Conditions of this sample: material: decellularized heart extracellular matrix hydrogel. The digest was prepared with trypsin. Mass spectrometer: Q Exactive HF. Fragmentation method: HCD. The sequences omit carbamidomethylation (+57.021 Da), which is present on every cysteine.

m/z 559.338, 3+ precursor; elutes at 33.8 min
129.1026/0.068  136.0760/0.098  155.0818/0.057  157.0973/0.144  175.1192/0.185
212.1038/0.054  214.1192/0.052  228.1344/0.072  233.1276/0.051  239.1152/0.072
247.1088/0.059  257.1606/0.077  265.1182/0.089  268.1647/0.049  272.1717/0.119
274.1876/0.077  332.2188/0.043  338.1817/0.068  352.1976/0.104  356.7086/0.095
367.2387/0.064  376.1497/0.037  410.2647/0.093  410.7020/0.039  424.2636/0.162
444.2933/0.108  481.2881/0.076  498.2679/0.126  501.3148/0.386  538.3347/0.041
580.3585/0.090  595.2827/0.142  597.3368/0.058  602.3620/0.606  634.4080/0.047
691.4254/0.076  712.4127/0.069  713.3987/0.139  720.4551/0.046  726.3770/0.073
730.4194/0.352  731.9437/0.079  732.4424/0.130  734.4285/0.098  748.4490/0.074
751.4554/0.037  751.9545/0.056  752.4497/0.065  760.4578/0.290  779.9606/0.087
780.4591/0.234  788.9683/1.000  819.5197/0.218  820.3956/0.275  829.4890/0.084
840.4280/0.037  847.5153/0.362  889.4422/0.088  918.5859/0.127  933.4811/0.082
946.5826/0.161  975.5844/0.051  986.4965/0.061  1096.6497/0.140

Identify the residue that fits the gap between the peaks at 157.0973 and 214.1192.
The distance between the peaks is 57.0219, which fits the residue mass of glycine (G), 57.0215.

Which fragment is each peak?
| m/z | ion |
|---|---|
| 175.1192 | y(1) +R |
| 274.1876 | y(2) +V |
| 444.2933 | y(4) +GI |
| 501.3148 | y(5) +G |
| 602.3620 | y(6) +T |
| 730.4194 | y(7) +Q |
| 829.4890 | y(8) +V |
| 1096.6497 | y(11) +PGI |
| 731.9437 | y(14) 2+ +PLR |
| 760.4578 | y(15) 2+ +G |
| 788.9683 | y(16) 2+ +G |
| 157.0973 | b(2) +VG |
| 214.1192 | b(3) +G |
| 580.3585 | b(6) +PLR |
| 734.4285 | b(8) +PG |
| 847.5153 | b(9) +I |
| 946.5826 | b(10) +V |
| 257.1606 | y(2)-NH3 |
| 712.4127 | y(7)-H2O |
| 713.3987 | y(7)-NH3 |
| 356.7086 | y(7)-H2O 2+ |
| 779.9606 | y(16)-H2O 2+ |
| 780.4591 | y(16)-NH3 2+ |
| 129.1026 | a(2) |
| 819.5197 | a(9) |
| 918.5859 | a(10) |
| 155.0818 | internal-GP |
| 212.1038 | internal-GGP |
| 228.1344 | internal-VQ |
| 268.1647 | internal-GPL |
| 424.2636 | internal-GPLR |
| 634.4080 | internal-PLRPGI |
| 732.4424 | y(14) 2+ isotope |

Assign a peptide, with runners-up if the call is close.
VGGPLRPGIVQTGGIVR
Posterior probability: 0.99